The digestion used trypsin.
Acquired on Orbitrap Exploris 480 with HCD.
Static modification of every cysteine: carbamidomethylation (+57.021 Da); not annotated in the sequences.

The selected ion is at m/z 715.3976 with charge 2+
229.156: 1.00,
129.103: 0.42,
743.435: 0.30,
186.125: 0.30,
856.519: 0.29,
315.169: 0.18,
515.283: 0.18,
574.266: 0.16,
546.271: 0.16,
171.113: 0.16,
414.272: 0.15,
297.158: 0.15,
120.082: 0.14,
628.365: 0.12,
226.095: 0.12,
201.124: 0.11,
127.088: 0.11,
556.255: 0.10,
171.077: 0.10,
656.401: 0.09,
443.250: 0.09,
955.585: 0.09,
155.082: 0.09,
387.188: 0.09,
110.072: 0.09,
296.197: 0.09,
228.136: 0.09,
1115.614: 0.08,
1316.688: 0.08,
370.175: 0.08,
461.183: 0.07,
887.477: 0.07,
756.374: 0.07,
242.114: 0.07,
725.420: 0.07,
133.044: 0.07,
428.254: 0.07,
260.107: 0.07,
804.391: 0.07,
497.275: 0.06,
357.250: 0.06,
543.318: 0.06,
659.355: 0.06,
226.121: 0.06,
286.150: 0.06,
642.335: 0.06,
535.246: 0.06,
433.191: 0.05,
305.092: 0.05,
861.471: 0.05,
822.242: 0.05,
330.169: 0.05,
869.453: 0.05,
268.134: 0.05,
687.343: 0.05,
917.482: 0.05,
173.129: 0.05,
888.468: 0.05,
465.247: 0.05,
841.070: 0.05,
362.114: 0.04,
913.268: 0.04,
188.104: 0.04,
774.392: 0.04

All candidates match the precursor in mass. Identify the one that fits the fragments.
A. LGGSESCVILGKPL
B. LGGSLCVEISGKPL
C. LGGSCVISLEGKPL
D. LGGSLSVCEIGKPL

It is C, LGGSCVISLEGKPL. For the b and y ions, the match counts are 8 for A, 11 for B, 17 for C and 12 for D.

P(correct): 0.99
Identified fragments: 133.04 (C(cam) immonium), 171.11 (b2+), 173.13 (internal IS-CO), 186.13 (internal GK), 201.12 (internal IS), 228.14 (b3+), 229.16 (y2+), 260.11 (internal CV), 297.16 (b4-H2O+), 305.09 (internal GSC), 315.17 (b4+), 330.17 (internal SLE), 357.25 (y3+), 362.11 (internal GGSC), 387.19 (internal SLEG), 414.27 (y4+), 428.25 (internal LEGK), 443.25 (internal ISLE), 543.32 (y5+), 546.27 (a6+), 556.26 (b6-H2O+), 574.27 (b6+), 656.40 (y6+), 659.36 (a7+), 687.34 (b7+), 725.42 (y7-H2O+), 743.44 (y7+), 756.37 (b8-H2O+), 774.39 (b8+), 856.52 (y8+), 869.45 (b9-H2O+), 887.48 (b9+), 955.59 (y9+), 1115.61 (y10+), 1316.69 (y13+)